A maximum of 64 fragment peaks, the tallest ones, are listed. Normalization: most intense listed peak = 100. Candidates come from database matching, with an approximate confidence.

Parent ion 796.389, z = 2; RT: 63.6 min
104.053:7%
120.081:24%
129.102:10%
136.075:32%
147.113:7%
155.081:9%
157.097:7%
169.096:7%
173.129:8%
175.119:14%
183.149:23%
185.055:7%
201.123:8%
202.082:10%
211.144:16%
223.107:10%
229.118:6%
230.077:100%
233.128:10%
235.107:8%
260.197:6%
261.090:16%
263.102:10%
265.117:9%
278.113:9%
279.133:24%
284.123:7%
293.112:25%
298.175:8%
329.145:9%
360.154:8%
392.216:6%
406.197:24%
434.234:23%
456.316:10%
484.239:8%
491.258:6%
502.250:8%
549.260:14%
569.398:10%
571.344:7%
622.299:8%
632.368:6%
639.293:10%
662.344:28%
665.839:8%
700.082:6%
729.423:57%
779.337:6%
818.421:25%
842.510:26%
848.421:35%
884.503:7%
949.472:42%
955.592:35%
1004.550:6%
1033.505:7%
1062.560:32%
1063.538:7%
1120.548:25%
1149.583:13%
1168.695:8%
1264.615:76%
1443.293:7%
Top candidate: DNVNSLTWLDDATK, probability 90%
Modified residues: none | Calculated monoisotopic mass: 1590.7526 Da | Explained intensity: 31% | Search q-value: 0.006 | Source protein: Endothelin-converting enzyme 1-like (LOC116299028, A0A6P8ICM8) | Protein positions: 429-442 | Observed mass: 1590.763 Da | Residues whose order the peaks leave open: D1-N2, D11-T13
Peaks accounted for: y1-18 129.10 | y1 147.11 | a2 202.08 | b2 230.08 | b3 329.15 | y4 434.23 | y5 549.26 | y6 662.34 | y7 848.42 | y8 949.47 | y9 1062.56 | y10 1149.58

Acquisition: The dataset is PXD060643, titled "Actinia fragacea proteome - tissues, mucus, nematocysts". Sample from Actinia fragacea. The sample: extract: SDT buffer protein extract, trypsin digest. Proteolytic enzyme: trypsin. Tandem mass spectra were obtained on Q Exactive HF.